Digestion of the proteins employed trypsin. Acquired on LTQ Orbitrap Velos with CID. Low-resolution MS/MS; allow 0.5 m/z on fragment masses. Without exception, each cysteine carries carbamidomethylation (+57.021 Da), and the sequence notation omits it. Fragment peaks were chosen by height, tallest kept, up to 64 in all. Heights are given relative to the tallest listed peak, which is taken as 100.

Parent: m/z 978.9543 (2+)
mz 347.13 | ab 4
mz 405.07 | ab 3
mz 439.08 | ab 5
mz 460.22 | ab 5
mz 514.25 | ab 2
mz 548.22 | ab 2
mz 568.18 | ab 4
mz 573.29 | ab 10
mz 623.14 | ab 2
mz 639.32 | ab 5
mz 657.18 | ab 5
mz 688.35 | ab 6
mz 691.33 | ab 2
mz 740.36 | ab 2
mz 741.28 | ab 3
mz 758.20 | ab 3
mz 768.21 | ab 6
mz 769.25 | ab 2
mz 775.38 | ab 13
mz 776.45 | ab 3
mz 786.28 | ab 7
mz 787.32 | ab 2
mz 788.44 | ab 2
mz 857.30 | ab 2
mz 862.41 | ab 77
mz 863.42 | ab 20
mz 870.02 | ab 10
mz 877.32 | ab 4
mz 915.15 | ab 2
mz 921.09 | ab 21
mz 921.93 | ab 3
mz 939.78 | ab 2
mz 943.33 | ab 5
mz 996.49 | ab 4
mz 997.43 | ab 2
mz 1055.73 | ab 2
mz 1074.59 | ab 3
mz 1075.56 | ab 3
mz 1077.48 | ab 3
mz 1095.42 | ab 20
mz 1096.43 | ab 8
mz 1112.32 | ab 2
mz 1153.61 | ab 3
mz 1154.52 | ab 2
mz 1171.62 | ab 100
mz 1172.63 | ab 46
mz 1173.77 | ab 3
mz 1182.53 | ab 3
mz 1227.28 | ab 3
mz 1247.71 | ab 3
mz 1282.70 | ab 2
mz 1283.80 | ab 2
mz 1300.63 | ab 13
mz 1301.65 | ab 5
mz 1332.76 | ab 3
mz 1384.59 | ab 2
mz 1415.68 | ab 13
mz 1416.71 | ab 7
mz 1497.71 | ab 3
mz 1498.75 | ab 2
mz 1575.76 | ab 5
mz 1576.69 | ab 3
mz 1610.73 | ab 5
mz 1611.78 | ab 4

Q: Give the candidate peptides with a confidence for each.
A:
1. FAYCDEPIVSSDIIGDR: 0.99

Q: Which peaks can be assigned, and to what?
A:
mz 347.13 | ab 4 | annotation y3
mz 405.07 | ab 3 | annotation ?
mz 439.08 | ab 5 | annotation ?
mz 460.22 | ab 5 | annotation y4
mz 514.25 | ab 2 | annotation a4
mz 548.22 | ab 2 | annotation ?
mz 568.18 | ab 4 | annotation ?
mz 573.29 | ab 10 | annotation y5
mz 623.14 | ab 2 | annotation ?
mz 639.32 | ab 5 | annotation b5-H2O
mz 657.18 | ab 5 | annotation b5
mz 688.35 | ab 6 | annotation y6
mz 691.33 | ab 2 | annotation ?
mz 740.36 | ab 2 | annotation ?
mz 741.28 | ab 3 | annotation ?
mz 758.20 | ab 3 | annotation a6
mz 768.21 | ab 6 | annotation b6-H2O
mz 769.25 | ab 2 | annotation ?
mz 775.38 | ab 13 | annotation y7
mz 776.45 | ab 3 | annotation y7 13C
mz 786.28 | ab 7 | annotation b6
mz 787.32 | ab 2 | annotation b6 13C
mz 788.44 | ab 2 | annotation ?
mz 857.30 | ab 2 | annotation ?
mz 862.41 | ab 77 | annotation y8
mz 863.42 | ab 20 | annotation y8 13C
mz 870.02 | ab 10 | annotation y15++
mz 877.32 | ab 4 | annotation ?
mz 915.15 | ab 2 | annotation ?
mz 921.09 | ab 21 | annotation ?
mz 921.93 | ab 3 | annotation ?
mz 939.78 | ab 2 | annotation ?
mz 943.33 | ab 5 | annotation ?
mz 996.49 | ab 4 | annotation b8
mz 997.43 | ab 2 | annotation b8 13C
mz 1055.73 | ab 2 | annotation ?
mz 1074.59 | ab 3 | annotation y10
mz 1075.56 | ab 3 | annotation y10 13C
mz 1077.48 | ab 3 | annotation b9-H2O
mz 1095.42 | ab 20 | annotation b9
mz 1096.43 | ab 8 | annotation b9 13C
mz 1112.32 | ab 2 | annotation ?
mz 1153.61 | ab 3 | annotation y11-H2O
mz 1154.52 | ab 2 | annotation ?
mz 1171.62 | ab 100 | annotation y11
mz 1172.63 | ab 46 | annotation y11 13C
mz 1173.77 | ab 3 | annotation ?
mz 1182.53 | ab 3 | annotation b10
mz 1227.28 | ab 3 | annotation ?
mz 1247.71 | ab 3 | annotation ?
mz 1282.70 | ab 2 | annotation y12-H2O
mz 1283.80 | ab 2 | annotation ?
mz 1300.63 | ab 13 | annotation y12
mz 1301.65 | ab 5 | annotation y12 13C
mz 1332.76 | ab 3 | annotation ?
mz 1384.59 | ab 2 | annotation b12
mz 1415.68 | ab 13 | annotation y13
mz 1416.71 | ab 7 | annotation y13 13C
mz 1497.71 | ab 3 | annotation b13
mz 1498.75 | ab 2 | annotation b13 13C
mz 1575.76 | ab 5 | annotation y14
mz 1576.69 | ab 3 | annotation y14 13C
mz 1610.73 | ab 5 | annotation b14
mz 1611.78 | ab 4 | annotation b14 13C